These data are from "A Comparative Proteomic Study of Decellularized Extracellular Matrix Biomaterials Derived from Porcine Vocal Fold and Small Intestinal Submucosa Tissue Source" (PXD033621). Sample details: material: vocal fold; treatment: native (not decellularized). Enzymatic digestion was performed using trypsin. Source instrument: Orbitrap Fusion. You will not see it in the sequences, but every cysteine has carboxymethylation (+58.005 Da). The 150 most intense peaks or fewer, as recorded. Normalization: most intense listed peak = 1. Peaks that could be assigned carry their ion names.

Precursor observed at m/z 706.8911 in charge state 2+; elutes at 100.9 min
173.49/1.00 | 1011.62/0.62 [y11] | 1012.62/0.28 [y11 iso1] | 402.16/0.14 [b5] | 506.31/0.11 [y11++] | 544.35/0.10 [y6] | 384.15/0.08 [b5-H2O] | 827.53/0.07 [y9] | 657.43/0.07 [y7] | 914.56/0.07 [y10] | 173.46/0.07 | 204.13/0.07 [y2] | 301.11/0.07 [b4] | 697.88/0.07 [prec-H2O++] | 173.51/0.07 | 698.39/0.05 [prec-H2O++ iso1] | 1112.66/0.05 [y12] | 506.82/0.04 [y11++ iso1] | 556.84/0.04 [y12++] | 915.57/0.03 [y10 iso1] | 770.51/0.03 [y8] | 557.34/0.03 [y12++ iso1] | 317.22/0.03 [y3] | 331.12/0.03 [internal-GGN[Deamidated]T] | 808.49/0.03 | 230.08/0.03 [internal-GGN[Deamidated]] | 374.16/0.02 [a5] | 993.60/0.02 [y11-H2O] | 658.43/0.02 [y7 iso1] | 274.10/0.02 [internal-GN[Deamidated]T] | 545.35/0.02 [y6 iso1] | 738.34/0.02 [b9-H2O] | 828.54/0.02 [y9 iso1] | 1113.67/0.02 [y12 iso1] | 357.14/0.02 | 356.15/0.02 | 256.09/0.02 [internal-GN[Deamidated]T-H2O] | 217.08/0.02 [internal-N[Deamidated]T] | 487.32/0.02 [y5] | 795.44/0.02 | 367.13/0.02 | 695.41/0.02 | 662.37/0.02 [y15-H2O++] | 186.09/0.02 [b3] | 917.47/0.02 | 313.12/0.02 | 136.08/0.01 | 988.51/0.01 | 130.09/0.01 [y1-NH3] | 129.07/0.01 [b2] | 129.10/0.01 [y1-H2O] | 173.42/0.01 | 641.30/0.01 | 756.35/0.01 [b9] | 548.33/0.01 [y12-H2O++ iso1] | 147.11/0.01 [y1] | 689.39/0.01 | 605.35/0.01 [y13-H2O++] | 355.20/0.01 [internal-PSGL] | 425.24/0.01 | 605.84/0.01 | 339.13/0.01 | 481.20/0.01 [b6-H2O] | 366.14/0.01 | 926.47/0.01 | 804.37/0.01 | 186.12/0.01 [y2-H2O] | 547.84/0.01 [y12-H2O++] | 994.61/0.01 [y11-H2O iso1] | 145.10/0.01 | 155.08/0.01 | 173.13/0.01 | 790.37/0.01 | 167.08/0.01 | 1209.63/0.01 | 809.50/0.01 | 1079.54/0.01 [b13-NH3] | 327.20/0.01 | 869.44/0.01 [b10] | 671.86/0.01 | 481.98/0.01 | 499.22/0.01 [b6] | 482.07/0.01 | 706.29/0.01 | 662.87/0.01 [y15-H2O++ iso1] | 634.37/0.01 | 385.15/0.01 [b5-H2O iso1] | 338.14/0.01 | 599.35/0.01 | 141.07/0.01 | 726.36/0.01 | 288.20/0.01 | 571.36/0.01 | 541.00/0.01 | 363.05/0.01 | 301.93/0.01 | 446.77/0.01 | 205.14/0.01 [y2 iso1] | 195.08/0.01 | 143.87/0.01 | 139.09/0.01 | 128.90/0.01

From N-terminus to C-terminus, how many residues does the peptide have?
Length: 16 residues.

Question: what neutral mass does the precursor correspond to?
Result 1411.768 Da; calc: (m/z − 1.00728) × 2.

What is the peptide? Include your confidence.
AGGN[Deamidated]TPSGLLGGLLGK
How sure: very strong